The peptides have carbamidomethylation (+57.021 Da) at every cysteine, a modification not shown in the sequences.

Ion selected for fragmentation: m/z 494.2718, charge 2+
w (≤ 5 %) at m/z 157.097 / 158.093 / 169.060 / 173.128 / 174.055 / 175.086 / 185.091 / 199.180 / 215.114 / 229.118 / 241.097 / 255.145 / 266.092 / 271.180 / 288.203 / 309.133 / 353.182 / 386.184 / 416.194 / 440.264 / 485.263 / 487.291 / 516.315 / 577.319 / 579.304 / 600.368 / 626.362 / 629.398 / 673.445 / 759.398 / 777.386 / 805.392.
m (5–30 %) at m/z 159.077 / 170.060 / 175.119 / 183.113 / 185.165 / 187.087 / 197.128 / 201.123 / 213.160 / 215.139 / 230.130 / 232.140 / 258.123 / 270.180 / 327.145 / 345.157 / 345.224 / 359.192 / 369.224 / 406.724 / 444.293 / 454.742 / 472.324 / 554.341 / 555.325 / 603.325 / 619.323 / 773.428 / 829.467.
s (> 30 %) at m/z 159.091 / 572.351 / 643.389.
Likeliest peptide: GTWAQVLGR
Conf.: confident
Modifications: none; Chemical formula: C44H70N14O12; Monoisotopic mass: 986.5298 Da; Precursor mass error: -0.7 ppm; Matched intensity: 67%; Bond coverage: 7 of 8; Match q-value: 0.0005; Species: Aquifex aeolicus; Order taken from the database: G1-T2
Assigned peaks: 175.119 y1+, 232.140 y2+, 345.224 y3+, 444.293 y4+, 572.351 y5+, 643.389 y6+, 829.467 y7+, 159.077 b2+, 345.157 b3+, 416.194 b4+, 158.093 y1-NH3+, 215.114 y2-NH3+, 555.325 y5-NH3+, 626.362 y6-NH3+, 406.724 y7-NH3++, 327.145 b3-H2O+, 485.263 parent-H2O++, 185.165 internal VL-CO, 213.160 internal VL, 230.130 internal WA-CO, 258.123 internal WA, 270.180 internal VLG, 386.184 internal WAQ, 159.091 W immonium

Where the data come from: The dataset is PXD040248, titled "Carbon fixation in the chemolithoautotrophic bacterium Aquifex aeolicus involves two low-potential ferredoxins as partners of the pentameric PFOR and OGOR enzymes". The sample is from Aquifex aeolicus. Sample conditions: strain: VF5; material: cells; medium: SME mineral medium with thiosulfate under H2/CO2; time: late exponential phase; extract: total protein extract (5% SDS), S-Trap digestion. Proteolytic enzyme: trypsin. Acquired on Q Exactive with HCD.